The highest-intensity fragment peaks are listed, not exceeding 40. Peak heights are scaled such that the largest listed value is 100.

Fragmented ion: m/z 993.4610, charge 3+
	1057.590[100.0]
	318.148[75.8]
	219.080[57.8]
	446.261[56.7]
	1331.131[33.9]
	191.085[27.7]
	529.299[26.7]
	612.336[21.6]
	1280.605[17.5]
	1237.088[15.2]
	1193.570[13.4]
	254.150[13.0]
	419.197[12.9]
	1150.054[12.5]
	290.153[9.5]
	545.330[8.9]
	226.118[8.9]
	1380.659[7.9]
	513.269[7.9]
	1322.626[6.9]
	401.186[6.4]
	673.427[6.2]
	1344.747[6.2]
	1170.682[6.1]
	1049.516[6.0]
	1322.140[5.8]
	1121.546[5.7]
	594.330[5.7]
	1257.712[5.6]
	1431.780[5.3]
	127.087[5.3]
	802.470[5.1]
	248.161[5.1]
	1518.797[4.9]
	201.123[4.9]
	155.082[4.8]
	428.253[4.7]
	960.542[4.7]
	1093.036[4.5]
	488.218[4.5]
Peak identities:
m/z 155.08: b2-64
m/z 191.09: a2
m/z 201.12: internal VT
m/z 219.08: b2
m/z 248.16: y2
m/z 254.15: b3-64
m/z 290.15: a3
m/z 318.15: b3
m/z 401.19: b4-18
m/z 419.20: b4
m/z 428.25: y4-18
m/z 446.26: y4
m/z 488.22: b5-18
m/z 513.27: internal PSAEK
m/z 529.30: y10(2+)
m/z 545.33: y5
m/z 612.34: internal PSAEKV
m/z 673.43: y6
m/z 802.47: y7
m/z 960.54: y9
m/z 1049.52: y22(2+)
m/z 1057.59: y10
m/z 1093.04: y23(2+)
m/z 1121.55: y24(2+)
m/z 1150.05: y25(2+)
m/z 1170.68: y11
m/z 1193.57: y26(2+)
m/z 1237.09: y27(2+)
m/z 1257.71: y12
m/z 1280.61: y28(2+)
m/z 1322.14: y29-18(2+)
m/z 1322.63: y29-17(2+)
m/z 1331.13: y29(2+)
m/z 1344.75: y13
m/z 1380.66: y30(2+)
m/z 1431.78: y14
m/z 1518.80: y15
Candidate sequences:
1. M[Oxidation]AVTSSSGGSSGSSSSSSSSSIPSAEKVPTTK - 0.99
Elemental formula: C117H200N34O54S
Calculated monoisotopic mass: 2977.3670 Da
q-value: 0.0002
Measured neutral mass: 2977.361 Da

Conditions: Single run from the rat cardiomyoblast cell line H9c2, labelled GA. Sample conditions: strain: H9c2. The enzyme used for digestion was trypsin. Which fragmentation method? HCD.